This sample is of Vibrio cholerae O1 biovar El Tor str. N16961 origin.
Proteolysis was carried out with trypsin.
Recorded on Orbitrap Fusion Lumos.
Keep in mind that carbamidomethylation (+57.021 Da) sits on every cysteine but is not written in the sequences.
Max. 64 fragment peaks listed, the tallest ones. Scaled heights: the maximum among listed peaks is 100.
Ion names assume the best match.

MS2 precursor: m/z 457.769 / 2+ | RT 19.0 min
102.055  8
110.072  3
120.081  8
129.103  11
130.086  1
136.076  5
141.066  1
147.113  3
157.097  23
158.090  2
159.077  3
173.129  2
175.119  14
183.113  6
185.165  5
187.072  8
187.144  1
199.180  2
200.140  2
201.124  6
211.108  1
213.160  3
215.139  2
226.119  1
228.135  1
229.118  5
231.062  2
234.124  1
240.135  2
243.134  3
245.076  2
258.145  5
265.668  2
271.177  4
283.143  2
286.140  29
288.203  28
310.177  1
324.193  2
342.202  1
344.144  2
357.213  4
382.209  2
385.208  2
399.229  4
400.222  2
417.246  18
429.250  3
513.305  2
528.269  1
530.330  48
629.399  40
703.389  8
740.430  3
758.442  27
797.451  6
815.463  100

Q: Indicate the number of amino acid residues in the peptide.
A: 8 residues.

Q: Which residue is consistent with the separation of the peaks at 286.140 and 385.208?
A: The step is 99.068; valine (V) has residue mass 99.068 and matches it.

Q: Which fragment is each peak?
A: {"imm. E": 102.055, "a2": 129.103, "b2": 157.097, "y1-NH3": 158.090, "int GE-CO": 159.077, "y1": 175.119, "int VL-CO": 185.165, "int GE": 187.072, "int EV-CO": 201.124, "int EV-H2O": 211.108, "int VL": 213.160, "int LE-CO": 215.139, "int EV": 229.118, "int LE": 243.134, "a3": 258.145, "y4²⁺": 265.668, "y2-NH3": 271.177, "b3": 286.140, "y2": 288.203, "int EVL-H2O": 324.193, "int EVL": 342.202, "a4": 357.213, "b4": 385.208, "y3-NH3": 400.222, "y3": 417.246, "y4-NH3": 513.305, "y4": 530.330, "y5": 629.399, "y6": 758.442, "y7-H2O": 797.451, "y7": 815.463}

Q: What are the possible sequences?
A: VGEVLELR [high]

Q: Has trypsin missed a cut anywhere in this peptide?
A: Missed sites: 0.

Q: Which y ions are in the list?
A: y1, y2, y3, y4, y5, y6 and y7.